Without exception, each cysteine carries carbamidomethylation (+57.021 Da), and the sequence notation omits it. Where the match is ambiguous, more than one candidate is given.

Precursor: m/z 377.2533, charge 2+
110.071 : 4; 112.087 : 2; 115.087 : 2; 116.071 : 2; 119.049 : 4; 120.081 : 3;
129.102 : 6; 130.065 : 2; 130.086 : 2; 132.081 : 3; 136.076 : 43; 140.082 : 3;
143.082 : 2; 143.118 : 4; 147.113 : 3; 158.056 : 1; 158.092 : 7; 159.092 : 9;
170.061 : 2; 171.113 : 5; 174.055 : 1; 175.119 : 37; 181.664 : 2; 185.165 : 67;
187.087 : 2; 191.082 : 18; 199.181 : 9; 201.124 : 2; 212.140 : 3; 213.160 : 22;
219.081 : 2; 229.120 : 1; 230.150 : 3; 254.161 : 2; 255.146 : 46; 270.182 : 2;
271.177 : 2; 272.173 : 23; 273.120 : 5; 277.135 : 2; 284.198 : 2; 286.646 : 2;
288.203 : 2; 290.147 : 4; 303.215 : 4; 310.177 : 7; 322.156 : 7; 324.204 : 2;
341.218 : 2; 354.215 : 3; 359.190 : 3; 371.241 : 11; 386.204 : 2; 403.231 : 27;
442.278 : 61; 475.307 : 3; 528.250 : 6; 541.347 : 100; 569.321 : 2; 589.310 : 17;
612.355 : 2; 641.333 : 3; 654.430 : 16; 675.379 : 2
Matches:
1) VLVAVPR (confidence 0.99)
Elemental formula: C35H64N10O8
Mass error: +1.6 ppm
Matched intensity: 63%
From protein: Phosphoribosylformylglycinamidine synthase subunit PurL (purL, P9WHL7)
Residues: 704-710
Organism: Mycobacterium tuberculosis
Order taken from the database: none
Assigned peaks: y5 (541.35), a2 (185.17), y4 (442.28), y2-17 (255.15), y1 (175.12), y2 (272.17), b2 (213.16), y6 (654.43), y3 (371.24), y1-17 (158.09), int(VA) (171.11), int(VA-28) (143.12), y3-17 (354.22), R-17 immonium (112.09), int(LVA) (284.20), int(VAV) (270.18), y5(2+) (271.18), y2-18 (254.16)

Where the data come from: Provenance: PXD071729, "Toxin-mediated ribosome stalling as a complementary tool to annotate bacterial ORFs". This one is from Mycobacterium tuberculosis H37Rv. For digestion, trypsin was used. The spectra were recorded on Orbitrap Eclipse.